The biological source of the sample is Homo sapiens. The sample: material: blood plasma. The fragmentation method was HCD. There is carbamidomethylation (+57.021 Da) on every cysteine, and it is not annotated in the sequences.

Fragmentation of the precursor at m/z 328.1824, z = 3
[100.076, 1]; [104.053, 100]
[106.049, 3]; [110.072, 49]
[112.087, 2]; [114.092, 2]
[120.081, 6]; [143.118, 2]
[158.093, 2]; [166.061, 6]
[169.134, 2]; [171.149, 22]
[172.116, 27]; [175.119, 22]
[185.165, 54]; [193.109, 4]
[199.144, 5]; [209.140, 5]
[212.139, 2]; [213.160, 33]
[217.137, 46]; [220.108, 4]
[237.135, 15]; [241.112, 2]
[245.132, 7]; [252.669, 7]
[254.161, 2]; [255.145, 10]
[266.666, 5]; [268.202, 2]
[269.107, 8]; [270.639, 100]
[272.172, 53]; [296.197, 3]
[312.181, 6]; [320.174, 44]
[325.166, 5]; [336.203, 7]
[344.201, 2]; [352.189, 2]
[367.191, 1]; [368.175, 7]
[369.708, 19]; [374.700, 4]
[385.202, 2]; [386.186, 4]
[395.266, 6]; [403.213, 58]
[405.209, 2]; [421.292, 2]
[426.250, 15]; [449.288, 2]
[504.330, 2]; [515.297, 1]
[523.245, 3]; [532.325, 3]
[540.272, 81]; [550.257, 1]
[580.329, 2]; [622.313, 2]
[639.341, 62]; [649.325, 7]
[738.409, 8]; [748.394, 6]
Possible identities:
1) MLVVHMPR - near certain, 99%
Modified residues: none; Explained intensity: 87%; Bond coverage: 7 of 7; Species: Homo sapiens; Measured neutral mass: 981.525 Da; Residues the ladder does not order: none
Matched peaks: 175.119 -> y1, 272.172 -> y2, 403.213 -> y3, 540.272 -> y4, 270.639 -> y4++, 639.341 -> y5, 320.174 -> y5++, 738.409 -> y6, 369.708 -> y6++, 426.250 -> y7++, 245.132 -> b2, 344.201 -> b3, 580.329 -> b5, 158.093 -> y1-NH3, 254.161 -> y2-H2O, 255.145 -> y2-NH3, 385.202 -> y3-H2O, 386.186 -> y3-NH3, 523.245 -> y4-NH3, 622.313 -> y5-NH3, 217.137 -> a2, 171.149 -> internal VV-CO, 185.165 -> internal LV-CO, 199.144 -> internal VV, 209.140 -> internal VH-CO, 213.160 -> internal LV, 237.135 -> internal VH, 241.112 -> internal HM-CO, 269.107 -> internal HM, 336.203 -> internal VVH, 368.175 -> internal VHM, 449.288 -> internal LVVH, 104.053 -> Imm-M, 110.072 -> Imm-H, 112.087 -> Imm-R-NH3